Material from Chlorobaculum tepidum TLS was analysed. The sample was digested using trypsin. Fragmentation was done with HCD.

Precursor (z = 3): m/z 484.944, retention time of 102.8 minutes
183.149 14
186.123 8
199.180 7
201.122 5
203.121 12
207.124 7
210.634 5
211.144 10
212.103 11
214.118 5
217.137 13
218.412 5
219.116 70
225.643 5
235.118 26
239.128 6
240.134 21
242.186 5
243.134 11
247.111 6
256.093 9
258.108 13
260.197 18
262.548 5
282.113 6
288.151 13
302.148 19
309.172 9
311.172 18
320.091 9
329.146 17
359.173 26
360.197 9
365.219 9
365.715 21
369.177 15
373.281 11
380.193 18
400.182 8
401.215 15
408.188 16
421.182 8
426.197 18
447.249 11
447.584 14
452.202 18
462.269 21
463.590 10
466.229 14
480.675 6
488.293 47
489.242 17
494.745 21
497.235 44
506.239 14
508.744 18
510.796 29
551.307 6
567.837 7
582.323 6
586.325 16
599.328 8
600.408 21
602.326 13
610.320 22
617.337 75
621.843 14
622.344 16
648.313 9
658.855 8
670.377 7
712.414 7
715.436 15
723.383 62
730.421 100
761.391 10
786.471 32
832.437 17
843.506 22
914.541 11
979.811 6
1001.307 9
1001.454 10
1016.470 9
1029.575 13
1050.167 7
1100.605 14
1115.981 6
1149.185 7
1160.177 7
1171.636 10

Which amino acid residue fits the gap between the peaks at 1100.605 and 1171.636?
Spacing 71.031 -> alanine (A), residue mass 71.037.

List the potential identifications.
IPAAADAILEANRK (almost certain, 99%)

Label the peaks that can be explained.
y6 730.42, y5 617.34, y4 488.29, int PAAADA 497.24, y7 843.51, b7 610.32, int PAA 240.13, y6++ 365.72, int PAAAD 426.20, int PAAA 311.17, int AAAD 329.15, y12++ M+1 622.34, y11++ 586.33, y13+++ M+1 447.58, y10 1100.61, y12++ 621.84, a2 183.15, int AAD 258.11, y9 1029.58, y8 914.54, y13+++ 447.25, b2 211.14, y11 1171.64, y5++ 309.17, y5-H2O 599.33, y6-H2O 712.41, a7 582.32, int AAA 214.12